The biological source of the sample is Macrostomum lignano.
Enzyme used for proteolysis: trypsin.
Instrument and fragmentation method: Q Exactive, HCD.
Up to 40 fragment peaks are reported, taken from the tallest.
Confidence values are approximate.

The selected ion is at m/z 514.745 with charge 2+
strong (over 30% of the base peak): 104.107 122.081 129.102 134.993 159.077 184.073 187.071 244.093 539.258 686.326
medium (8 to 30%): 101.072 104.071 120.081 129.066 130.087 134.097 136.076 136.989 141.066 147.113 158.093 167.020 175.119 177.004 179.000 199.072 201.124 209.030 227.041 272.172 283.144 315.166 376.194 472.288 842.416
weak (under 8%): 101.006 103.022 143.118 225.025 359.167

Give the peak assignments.
175.119 y(1), 376.194 y(3), 539.258 y(4), 686.326 y(5), 842.416 y(7), 187.071 b(2), 244.093 b(3), 158.093 y(1)-NH3, 359.167 y(3)-NH3, 159.077 a(2), 101.072 int AG-CO, 129.066 int AG, 120.081 immonium F, 136.076 immonium Y

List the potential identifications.
DAGVFYSNR - secure